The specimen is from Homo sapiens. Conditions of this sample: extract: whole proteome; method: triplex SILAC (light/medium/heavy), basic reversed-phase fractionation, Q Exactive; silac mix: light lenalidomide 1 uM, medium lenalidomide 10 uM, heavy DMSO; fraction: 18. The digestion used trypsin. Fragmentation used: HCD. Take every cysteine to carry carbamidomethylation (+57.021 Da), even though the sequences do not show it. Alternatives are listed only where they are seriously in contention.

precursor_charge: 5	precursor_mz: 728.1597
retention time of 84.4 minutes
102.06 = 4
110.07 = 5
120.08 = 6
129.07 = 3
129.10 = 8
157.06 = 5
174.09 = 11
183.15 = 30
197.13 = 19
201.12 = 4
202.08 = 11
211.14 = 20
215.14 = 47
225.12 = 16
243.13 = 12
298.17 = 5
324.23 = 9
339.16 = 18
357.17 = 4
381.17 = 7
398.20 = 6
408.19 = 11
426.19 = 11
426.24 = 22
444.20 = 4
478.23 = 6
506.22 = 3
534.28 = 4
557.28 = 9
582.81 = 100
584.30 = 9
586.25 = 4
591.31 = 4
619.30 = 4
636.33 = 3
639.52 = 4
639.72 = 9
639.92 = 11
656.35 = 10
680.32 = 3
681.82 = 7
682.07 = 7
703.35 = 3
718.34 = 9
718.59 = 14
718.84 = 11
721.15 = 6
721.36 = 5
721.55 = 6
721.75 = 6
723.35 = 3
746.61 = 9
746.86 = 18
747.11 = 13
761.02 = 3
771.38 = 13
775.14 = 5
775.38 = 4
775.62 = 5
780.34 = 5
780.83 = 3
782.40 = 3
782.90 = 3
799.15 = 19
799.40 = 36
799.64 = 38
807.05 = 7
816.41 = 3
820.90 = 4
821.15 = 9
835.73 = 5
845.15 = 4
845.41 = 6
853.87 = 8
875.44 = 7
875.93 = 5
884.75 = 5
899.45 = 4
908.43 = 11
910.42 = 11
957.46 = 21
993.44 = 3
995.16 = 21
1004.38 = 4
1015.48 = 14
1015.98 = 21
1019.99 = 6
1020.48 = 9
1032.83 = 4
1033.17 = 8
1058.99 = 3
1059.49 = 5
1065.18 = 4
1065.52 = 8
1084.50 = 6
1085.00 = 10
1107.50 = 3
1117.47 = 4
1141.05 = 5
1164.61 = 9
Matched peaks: 102.06 (a1), 110.07 (imm(H)), 120.08 (imm(F)), 129.07 (internal AG), 174.09 (internal NS-CO), 183.15 (internal PI-CO), 202.08 (internal NS), 211.14 (internal PI), 215.14 (a2), 225.12 (b2-H2O), 243.13 (b2), 298.17 (internal SPI), 324.23 (internal PIL), 339.16 (b3-H2O), 357.17 (b3), 381.17 (internal DPPA), 426.19 (b4-H2O), 426.24 (y4), 444.20 (b4), 534.28 (y10^2+), 557.28 (y5), 582.81 (y11^2+), 636.33 (b6-H2O), 656.35 (y6), 680.32 (y20^3+), 723.35 (y21^3+), 761.02 (y22^3+), 771.38 (y7), 782.40 (y15^2+), 782.90 (y15^2+ 13C), 835.73 (y24^3+), 875.44 (y17^2+), 884.75 (y25^3+), 899.45 (y8), 908.43 (y26^3+), 957.46 (y27^3+), 995.16 (y28^3+), 1019.99 (y20^2+), 1032.83 (y29^3+), 1033.17 (y29^3+ 13C), 1065.18 (y30^3+), 1065.52 (y30^3+ 13C), 1084.50 (y21^2+), 1085.00 (y21^2+ 13C), 1141.05 (y22^2+), 1164.61 (y11)
Likeliest peptide: ELNSPILFAFSHLESSDGEAGRDPPAKDVMPGPR (0.99)
Elemental formula: C159H246N44O52S
Calculated mass: 3635.7678 Da
Precursor mass error: -1.6 ppm
Backbone bonds with an ion: 21 of 33
From protein: Adhesion G protein-coupled receptor E5 (ADGRE5, P48960)
Residues: 457-490
Precursor neutral mass: 3635.762 Da
Residues the ladder does not order: E1-L2, S11-H12, S15-D17, G18-E19, A20-D23, P25-A26, P31-R34